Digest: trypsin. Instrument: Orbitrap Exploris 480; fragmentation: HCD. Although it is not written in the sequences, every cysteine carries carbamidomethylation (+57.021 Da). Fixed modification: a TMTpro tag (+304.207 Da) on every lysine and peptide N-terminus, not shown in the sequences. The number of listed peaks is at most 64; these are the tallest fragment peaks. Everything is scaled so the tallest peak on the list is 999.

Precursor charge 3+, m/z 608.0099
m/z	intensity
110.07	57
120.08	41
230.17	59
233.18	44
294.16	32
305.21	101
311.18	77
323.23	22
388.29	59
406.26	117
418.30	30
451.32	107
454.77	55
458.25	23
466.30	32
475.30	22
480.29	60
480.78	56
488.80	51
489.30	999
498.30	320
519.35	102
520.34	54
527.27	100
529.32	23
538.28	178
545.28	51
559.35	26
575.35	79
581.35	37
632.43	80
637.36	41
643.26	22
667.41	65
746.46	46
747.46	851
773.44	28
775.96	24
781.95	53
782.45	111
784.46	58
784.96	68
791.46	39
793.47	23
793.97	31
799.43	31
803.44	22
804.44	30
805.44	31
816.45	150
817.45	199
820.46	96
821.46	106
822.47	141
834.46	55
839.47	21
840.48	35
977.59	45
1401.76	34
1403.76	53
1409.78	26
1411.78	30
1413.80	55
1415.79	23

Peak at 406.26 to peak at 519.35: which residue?
The gap is 113.09, which matches leucine or isoleucine (L/I), residue mass 113.08.

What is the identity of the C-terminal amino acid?
Residue: lysine (K).

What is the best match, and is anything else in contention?
TLLDPGRFS[+79.9663]K
Match confidence: confident, 99%

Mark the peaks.
ion	m/z
imm F	120.08
intact tag	305.21
internal-PGR	311.18
b1	406.26
y1	451.32
internal-PGRF	458.25
y6-H3PO4 2+	489.30
b2	519.35
y2-H3PO4	520.34
b7 2+	529.32
y6 2+	538.28
prec-H3PO4 3+	575.35
b3	632.43
b9-H3PO4 2+	637.36
y3-H3PO4	667.41
b4	747.46
y6-H3PO4	977.59

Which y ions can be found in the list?
y1 and y6.

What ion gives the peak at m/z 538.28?
m/z 538.28 represents y6 2+, namely the last 6 residues (PGRFSK), charge 2+.